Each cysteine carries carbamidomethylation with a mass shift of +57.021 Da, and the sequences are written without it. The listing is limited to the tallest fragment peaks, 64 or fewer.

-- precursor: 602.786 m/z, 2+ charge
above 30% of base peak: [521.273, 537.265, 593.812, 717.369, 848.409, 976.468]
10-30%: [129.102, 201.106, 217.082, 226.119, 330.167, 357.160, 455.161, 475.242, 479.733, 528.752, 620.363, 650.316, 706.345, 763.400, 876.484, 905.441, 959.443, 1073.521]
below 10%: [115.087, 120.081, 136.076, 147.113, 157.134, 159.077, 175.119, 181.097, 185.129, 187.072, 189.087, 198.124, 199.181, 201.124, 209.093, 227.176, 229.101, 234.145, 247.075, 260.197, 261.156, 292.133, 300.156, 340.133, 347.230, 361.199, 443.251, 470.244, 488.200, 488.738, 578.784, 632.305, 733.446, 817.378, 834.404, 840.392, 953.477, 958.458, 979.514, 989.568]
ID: MPQMIENWR (secure, 99%)
Formula: C52H81N15O14S2; Matched intensity: 54%; Backbone bonds with an ion: 7 of 8; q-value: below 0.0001; Neutral mass: 1203.557 Da; Residues the ladder does not order: I5-E6
Ions assigned: 537.265 = y8^2+ | 848.409 = y6 | 976.468 = y7 | 717.369 = y5 | 226.119 = int(PQ) | 1073.521 = y8 | 357.160 = b3 | 479.733 = y7-H2O^2+ | 528.752 = y8-NH3^2+ | 959.443 = y7-NH3 | 475.242 = y3 | 201.106 = a2 | 175.119 = y1 | 229.101 = b2 | 340.133 = b3-NH3 | 198.124 = int(PQ-CO) | 488.200 = b4 | 361.199 = y2 | 488.738 = y7^2+ | 470.244 = int(PQMI) | 958.458 = y7-H2O
Further peaks fit a co-eluting peptide: TDLLLEPYNK [z=2] - 147.113 = y1 | 217.082 = b2 | 261.156 = y2 | 330.167 = b3 | 443.251 = b4 | 521.273 = y4 | 650.316 = y5 | 763.400 = y6 | 876.484 = y7 | 989.568 = y8

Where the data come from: Organism(s): Cricetulus griseus. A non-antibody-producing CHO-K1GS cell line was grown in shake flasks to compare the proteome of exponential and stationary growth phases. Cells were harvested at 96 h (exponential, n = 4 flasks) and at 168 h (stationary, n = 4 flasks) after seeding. Sample conditions: strain: CHO-K1GS (non-antibody producing); material: cell pellet; medium: CD FortiCHO with 4 mM L-glutamine; treatment: cycloheximide before harvest; dose: 100 µg/ml for 5 min; time: 96 h (exponential phase). The sample was digested using trypsin. Fragmentation was carried out by HCD, with Orbitrap Eclipse as the instrument.